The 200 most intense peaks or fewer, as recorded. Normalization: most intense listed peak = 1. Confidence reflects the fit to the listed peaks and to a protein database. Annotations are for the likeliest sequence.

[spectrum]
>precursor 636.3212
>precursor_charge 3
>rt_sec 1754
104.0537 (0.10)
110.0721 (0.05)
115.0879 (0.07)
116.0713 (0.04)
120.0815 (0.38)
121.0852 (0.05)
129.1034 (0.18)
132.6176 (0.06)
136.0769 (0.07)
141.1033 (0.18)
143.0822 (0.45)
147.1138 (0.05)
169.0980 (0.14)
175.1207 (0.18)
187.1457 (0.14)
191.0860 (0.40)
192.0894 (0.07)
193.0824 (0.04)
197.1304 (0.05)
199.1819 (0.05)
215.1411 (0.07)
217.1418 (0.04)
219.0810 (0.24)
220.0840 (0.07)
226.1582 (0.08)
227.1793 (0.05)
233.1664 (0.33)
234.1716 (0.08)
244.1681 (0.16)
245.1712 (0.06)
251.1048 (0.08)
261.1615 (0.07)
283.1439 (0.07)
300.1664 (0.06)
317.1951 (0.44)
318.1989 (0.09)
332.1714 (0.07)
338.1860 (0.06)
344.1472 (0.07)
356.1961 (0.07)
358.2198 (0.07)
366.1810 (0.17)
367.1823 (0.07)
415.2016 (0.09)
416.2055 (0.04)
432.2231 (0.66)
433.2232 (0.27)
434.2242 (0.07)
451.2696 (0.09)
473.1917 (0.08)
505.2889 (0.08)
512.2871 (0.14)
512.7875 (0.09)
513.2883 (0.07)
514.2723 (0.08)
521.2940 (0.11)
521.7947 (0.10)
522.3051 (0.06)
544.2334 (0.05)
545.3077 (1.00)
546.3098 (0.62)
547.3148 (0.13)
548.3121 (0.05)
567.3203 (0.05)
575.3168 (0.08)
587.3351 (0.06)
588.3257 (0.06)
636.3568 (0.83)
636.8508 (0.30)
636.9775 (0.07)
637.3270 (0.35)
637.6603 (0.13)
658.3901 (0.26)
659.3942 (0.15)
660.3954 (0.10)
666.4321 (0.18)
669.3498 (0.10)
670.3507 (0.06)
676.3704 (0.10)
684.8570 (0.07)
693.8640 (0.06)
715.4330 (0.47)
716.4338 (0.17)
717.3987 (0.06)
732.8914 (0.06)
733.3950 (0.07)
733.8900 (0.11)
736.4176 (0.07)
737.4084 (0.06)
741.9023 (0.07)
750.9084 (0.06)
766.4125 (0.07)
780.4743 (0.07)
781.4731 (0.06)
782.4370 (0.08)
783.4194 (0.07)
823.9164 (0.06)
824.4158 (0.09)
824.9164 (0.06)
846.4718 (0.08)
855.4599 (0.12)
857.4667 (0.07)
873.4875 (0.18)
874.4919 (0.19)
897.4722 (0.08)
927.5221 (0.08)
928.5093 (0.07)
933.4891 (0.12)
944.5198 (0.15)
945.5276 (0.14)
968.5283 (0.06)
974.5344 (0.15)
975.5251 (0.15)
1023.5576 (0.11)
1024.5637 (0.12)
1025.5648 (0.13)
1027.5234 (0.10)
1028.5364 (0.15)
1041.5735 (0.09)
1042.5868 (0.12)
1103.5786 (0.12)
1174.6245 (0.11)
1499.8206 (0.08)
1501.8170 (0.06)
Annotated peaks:
y1 +K 147.11
y6 715.43
y6 2+ 358.22
y7 +M 846.47
y9 +GA 974.53
y10 +E 1103.58
y11 +A 1174.62
b2 +FI 261.16
y1-H2O 129.10
a2 233.17
imm(M) 104.05
imm(F) 120.08
imm(F) iso1 121.09
a2 iso1 234.17
y6 iso1 716.43
Matches:
  FIDDLEAEGAMPIAMRK: 0.99
PTMs: none | Monoisotopic mass: 1905.9329 Da | Explained intensity: 14% | Bond coverage: 7 of 16 | Source protein: Uncharacterized protein (C3Y92_20585, A0A4P6HS23) | Observed mass: 1905.942 Da
Probably mixed in: SMLTVHIDGKTTTIPAGGTILDAAR [z=4] - y1 175.12, b2 219.08, y3 317.20, y4 432.22, y5 545.31, y6 658.39, y9 873.49, y10 944.52, y11 1041.57

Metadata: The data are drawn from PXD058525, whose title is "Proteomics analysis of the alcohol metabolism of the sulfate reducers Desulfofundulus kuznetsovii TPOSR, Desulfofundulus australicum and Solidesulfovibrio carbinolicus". Proteolytic enzyme: trypsin. Instrument: Orbitrap Exploris 480 (fragmentation by HCD).